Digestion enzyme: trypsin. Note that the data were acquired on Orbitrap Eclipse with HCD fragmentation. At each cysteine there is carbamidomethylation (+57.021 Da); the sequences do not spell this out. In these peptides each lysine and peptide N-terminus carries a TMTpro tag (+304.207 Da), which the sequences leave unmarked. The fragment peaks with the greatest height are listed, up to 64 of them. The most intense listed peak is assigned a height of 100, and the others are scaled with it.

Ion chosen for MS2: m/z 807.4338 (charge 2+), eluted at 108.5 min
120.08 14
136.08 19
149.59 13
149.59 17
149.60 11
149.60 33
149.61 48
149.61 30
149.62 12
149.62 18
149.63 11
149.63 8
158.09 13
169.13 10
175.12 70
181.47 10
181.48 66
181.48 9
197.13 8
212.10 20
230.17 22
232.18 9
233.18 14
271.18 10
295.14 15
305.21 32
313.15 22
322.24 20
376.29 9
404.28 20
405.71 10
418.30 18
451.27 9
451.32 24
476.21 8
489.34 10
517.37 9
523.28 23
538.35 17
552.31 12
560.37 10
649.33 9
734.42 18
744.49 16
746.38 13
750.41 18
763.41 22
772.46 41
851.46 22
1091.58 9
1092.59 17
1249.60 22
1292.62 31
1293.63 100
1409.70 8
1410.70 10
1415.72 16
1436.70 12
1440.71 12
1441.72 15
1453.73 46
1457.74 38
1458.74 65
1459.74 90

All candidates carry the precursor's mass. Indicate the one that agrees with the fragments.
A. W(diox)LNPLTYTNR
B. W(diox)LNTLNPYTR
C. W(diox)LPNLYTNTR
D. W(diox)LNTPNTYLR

Answer: D
Matches among the b and y ions: 4 for A, 6 for B, 3 for C and 8 for D.

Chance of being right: 0.90
Fragment annotation: 175.12 (y(1)) | 451.27 (y(3)) | 552.31 (y(4)) | 763.41 (y(6)) | 1091.58 (y(9)) | 523.28 (b(1)) | 750.41 (b(3)) | 851.46 (b(4)) | 158.09 (y(1)-NH3) | 271.18 (y(2)-NH3) | 649.33 (y(5)-NH3) | 746.38 (y(6)-NH3) | 136.08 (imm Y) | 305.21 (intact tag)